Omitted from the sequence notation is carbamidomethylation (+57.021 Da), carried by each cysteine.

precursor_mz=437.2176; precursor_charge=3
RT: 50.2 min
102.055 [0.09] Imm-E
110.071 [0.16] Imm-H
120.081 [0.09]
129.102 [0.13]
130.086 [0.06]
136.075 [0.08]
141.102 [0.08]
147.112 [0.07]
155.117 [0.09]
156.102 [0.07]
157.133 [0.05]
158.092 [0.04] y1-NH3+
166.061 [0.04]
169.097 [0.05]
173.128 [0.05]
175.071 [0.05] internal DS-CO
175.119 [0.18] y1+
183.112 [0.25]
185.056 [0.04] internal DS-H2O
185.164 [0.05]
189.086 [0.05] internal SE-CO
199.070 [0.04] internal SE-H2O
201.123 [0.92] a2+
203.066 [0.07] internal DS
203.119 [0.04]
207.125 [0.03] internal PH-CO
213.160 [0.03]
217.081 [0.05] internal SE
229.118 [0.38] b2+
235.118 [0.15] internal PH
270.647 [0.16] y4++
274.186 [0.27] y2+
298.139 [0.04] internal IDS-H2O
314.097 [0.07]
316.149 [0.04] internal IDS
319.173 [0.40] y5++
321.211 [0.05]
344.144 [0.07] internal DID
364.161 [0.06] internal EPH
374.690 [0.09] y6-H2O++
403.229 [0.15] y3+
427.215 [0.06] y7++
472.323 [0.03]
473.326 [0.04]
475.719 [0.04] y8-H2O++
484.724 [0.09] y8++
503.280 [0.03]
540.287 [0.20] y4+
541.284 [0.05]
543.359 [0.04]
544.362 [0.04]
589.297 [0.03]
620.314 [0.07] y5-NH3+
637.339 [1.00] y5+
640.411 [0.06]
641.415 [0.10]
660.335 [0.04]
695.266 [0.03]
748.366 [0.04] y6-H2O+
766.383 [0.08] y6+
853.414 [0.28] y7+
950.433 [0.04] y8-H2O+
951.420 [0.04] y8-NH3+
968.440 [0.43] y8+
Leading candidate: LDIDSEPHEVR, 99%
Formula: C55H88N16O21
Explained intensity: 76%
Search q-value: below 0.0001
Protein match: Pyruvate kinase (MEDL_53070, A0A8S3U4G4)
Residues the ladder does not order: L1-D2

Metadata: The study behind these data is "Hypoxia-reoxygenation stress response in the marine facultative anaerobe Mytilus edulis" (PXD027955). The sample comes from Mytilus edulis. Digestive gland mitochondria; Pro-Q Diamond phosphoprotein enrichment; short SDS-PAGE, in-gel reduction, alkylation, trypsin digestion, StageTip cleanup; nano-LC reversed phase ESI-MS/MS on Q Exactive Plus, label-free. The sample: material: digestive gland mitochondria; extract: phosphoprotein enrichment; treatment: hypoxia-reoxygenation (10 min anoxia, 15 min reoxygenation). Digest: trypsin.